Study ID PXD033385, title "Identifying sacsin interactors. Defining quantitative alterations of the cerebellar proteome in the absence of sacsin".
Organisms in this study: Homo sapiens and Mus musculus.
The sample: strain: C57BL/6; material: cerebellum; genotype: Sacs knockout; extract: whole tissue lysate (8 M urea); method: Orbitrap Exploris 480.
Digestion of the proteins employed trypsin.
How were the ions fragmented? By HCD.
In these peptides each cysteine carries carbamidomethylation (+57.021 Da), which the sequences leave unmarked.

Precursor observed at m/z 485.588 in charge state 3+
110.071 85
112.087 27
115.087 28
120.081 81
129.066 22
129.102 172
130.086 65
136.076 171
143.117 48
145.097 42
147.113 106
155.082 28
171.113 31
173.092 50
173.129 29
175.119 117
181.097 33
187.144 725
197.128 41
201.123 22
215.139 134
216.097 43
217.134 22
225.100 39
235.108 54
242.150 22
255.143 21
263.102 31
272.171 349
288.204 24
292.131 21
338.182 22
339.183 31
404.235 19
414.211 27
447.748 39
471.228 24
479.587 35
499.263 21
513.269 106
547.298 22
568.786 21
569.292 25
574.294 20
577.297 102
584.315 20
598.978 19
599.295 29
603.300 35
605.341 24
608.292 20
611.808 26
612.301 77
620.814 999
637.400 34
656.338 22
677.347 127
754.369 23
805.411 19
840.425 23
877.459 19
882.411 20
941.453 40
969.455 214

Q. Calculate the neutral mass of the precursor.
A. The value is 1453.742 Da, the product of (m/z − 1.00728) and 3.

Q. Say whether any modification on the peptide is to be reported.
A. None to report.

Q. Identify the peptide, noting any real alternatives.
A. TLSQMSHRLEPR, 99%

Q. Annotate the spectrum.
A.
- 110.071: immonium H
- 112.087: immonium R-NH3
- 173.129: int. LS-CO
- 175.119: y1
- 187.144: a2
- 197.128: b2-H2O
- 201.123: int. LS
- 215.139: b2
- 216.097: int. SQ
- 225.100: int. SH
- 255.143: y2-NH3
- 272.171: y2
- 404.235: y6^2
- 414.211: y10^3
- 447.748: y7^2
- 479.587: p-H2O^3
- 513.269: y8^2
- 568.786: y9-NH3^2
- 569.292: y9-NH3^2 13C
- 577.297: y9^2
- 611.808: y10-H2O^2
- 612.301: y10-NH3^2
- 620.814: y10^2
- 877.459: y7-NH3
- 941.453: b8